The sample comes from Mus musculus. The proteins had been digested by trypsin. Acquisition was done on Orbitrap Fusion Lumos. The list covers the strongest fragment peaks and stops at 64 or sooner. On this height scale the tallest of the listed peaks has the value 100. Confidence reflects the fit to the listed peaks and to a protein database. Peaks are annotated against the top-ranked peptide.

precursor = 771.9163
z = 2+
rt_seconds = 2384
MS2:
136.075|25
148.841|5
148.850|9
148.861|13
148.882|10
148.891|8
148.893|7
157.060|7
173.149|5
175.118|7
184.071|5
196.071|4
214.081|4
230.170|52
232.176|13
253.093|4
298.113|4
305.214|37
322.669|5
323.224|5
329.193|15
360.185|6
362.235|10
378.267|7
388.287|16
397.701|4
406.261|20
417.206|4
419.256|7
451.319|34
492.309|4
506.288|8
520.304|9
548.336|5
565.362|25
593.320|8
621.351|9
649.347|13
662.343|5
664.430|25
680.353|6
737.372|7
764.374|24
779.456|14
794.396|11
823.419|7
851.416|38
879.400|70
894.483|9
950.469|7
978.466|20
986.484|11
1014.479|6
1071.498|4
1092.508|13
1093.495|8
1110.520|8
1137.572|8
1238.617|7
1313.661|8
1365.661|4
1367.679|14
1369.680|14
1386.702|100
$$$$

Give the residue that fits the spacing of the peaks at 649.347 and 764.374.
Gap: 115.027 | Match: aspartate (D) | Residue mass: 115.027

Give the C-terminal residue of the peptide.
Lysine, K.

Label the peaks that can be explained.
y1+ (451.319) | y2+ (565.362) | y3+ (664.430) | y4+ (779.456) | y5+ (894.483) | y7+ (1137.572) | b1+ (406.261) | b2+ (520.304) | b3+ (649.347) | b4+ (764.374) | b5+ (879.400) | b6+ (978.466) | b7+ (1092.508) | y2-NH3+ (548.336) | a1+ (378.267) | a2+ (492.309) | a3+ (621.351) | a6+ (950.469) | cleaved tag (305.214)

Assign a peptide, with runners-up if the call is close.
[TMTpro]-TNEDDVNK[TMTpro] [99%]

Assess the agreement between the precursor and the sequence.
Calc. m/z 771.9164, error -0.1 ppm.